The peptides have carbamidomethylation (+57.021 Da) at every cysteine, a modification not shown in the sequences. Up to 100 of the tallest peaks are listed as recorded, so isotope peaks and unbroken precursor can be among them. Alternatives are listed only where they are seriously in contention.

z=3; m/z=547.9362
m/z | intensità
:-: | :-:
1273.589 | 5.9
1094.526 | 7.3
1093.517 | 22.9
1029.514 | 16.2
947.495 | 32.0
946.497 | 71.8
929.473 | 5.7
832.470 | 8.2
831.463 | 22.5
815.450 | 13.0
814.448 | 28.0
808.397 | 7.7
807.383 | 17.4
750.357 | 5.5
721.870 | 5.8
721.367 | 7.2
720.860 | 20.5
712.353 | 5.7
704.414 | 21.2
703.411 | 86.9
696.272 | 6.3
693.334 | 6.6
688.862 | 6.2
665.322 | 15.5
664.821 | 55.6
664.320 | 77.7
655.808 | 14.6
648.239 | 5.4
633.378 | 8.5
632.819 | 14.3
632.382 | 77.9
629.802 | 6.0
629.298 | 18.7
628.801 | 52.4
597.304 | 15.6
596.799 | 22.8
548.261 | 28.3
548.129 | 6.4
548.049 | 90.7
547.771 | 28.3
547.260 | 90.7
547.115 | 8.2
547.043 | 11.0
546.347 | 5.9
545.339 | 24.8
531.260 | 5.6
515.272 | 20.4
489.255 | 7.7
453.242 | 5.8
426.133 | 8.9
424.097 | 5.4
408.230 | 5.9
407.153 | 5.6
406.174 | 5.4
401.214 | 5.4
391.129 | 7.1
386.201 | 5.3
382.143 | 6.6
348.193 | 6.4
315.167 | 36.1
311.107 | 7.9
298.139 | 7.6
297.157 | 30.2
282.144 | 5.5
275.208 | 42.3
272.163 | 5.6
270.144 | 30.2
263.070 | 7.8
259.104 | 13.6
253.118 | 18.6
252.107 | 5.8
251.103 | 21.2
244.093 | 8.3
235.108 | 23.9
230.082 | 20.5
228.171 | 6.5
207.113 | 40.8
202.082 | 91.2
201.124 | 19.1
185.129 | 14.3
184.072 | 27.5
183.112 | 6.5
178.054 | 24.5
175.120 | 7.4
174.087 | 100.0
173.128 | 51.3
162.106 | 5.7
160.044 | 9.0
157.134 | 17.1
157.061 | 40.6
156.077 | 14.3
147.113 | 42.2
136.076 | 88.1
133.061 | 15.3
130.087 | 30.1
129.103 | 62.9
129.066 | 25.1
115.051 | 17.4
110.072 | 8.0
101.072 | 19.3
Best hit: NSIAYM[Oxidation]DQASGNVKK (0.99)
PTMs: oxidation on M6; Formula: C68H112N20O25S; Error: +2.4 ppm; Explained intensity: 65%; Cleavages seen: 9 of 14; Precursor neutral mass: 1640.787 Da; Order not fixed by the main ion series: N1-S2, Y5-M6, A9-S10, G11-V13
Ion assignments:
m/z 174.09: a2+
m/z 202.08: b2+
m/z 136.08: immonium Y
m/z 703.41: y7+
m/z 664.32: y12++
m/z 946.50: y9+
m/z 129.10: y1-H2O+
m/z 664.82: y12++ isotope
m/z 628.80: y11++
m/z 173.13: int SI-CO
m/z 275.21: y2+
m/z 147.11: y1+
m/z 207.11: int AY-CO
m/z 315.17: b3+
m/z 947.50: y9+ isotope
m/z 297.16: b3-H2O+
m/z 130.09: y1-NH3+
m/z 814.45: y8-NH3+
m/z 184.07: b2-H2O+
m/z 545.34: y5+
m/z 235.11: int AY
m/z 596.80: y11-CH4SO++
m/z 831.46: y8+
m/z 704.41: y7+ isotope
m/z 720.86: y13++
m/z 101.07: immonium Q
m/z 201.12: int SI
m/z 629.30: y11++ isotope
m/z 157.13: int IA-CO
m/z 597.30: y11-CH4SO++ isotope
m/z 665.32: y12++ 2nd isotope
m/z 655.81: y12-NH3++
m/z 185.13: int IA
m/z 259.10: int SGN
m/z 815.45: y8-NH3+ isotope
m/z 426.13: int YM[Oxidation]D
m/z 244.09: int DQ
m/z 832.47: y8+ isotope
m/z 311.11: int YM[Oxidation]
m/z 263.07: int M[Oxidation]D
m/z 298.14: b3-NH3+
m/z 721.37: y13++ isotope
m/z 391.13: int M[Oxidation]DQ
m/z 382.14: int AYM[Oxidation]
m/z 183.11: int SI-H2O
m/z 228.17: int VK
m/z 348.19: int IAY
m/z 688.86: y13-CH4SO++
m/z 629.80: y11++ 2nd isotope
m/z 546.35: y5+ isotope
m/z 721.87: y13++ 2nd isotope
m/z 712.35: y13-NH3++
m/z 929.47: y9-NH3+
m/z 272.16: int SIA
m/z 531.26: b5-H2O+
m/z 386.20: b4+

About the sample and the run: Enzyme used for proteolysis: trypsin. MS/MS acquired on Q Exactive.